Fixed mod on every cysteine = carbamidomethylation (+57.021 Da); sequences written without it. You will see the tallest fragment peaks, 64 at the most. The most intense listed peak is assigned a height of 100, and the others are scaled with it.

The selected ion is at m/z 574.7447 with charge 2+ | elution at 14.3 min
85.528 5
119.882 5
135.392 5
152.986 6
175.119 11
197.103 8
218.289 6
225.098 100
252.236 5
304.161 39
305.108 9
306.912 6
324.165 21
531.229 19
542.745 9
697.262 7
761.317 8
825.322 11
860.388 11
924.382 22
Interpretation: SHVQM(ox)MDER
Conf.: tentative, 50%
Not ruled out: SHVQMM(ox)DER [tentative, 50%]
These differ only in where the modification sits.
Protein's organism: Psylliodes chrysocephalus; Precursor neutral mass: 1147.475 Da
Fragment assignments, taking the likeliest candidate: 175.119 is y1, 197.103 is a2, 225.098 is b2, 304.161 is y2, 324.165 is b3, 531.229 is y8 2+, 542.745 is parent-CH4SO 2+, 697.262 is y5, 825.322 is y6, 860.388 is y7-CH4SO, 924.382 is y7

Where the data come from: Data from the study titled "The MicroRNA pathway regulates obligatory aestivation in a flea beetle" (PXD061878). The sample analysed here came from Psylliodes chrysocephalus. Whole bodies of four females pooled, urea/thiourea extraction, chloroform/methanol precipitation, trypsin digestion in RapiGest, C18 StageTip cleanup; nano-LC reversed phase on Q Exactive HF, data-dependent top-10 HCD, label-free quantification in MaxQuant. Conditions of this sample: material: whole body, adult females (pool of 4). Proteolytic enzyme: trypsin. MS/MS fragmentation: HCD.